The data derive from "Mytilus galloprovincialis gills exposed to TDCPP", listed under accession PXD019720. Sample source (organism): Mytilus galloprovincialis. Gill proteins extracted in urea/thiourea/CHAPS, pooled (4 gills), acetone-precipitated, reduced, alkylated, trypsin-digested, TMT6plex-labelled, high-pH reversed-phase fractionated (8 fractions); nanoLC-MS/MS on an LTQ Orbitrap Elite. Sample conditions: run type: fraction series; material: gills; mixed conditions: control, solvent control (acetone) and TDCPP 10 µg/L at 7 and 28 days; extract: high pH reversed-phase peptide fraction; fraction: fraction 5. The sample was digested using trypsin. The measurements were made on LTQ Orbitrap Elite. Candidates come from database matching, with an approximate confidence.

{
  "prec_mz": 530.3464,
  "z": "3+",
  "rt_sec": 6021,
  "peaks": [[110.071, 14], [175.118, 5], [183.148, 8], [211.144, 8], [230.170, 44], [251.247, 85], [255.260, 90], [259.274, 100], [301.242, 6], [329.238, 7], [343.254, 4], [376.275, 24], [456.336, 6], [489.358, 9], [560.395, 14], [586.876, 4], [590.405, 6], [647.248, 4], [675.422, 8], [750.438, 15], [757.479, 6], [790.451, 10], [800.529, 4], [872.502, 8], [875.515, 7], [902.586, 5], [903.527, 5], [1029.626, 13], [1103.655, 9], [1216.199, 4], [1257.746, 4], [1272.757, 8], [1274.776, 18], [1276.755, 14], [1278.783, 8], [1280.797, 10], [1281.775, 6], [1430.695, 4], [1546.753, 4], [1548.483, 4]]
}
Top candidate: (tmt)-VK(tmt)IDDALK(tmt) (confidence 98%)
Elemental formula: C64[13C]12H132N13[15N]3O19; Calculated monoisotopic mass: 1588.0168 Da; Precursor mass error: +0.3 ppm; Cleavages seen: 7 of 7; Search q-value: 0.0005
Peak labels: tag ion at 230.170; y1 at 376.275; y3 at 560.395; b5 at 1029.626; y5 at 790.451; y2 at 489.358; y4 at 675.422; b1 at 329.238; a1 at 301.242; y6 at 903.527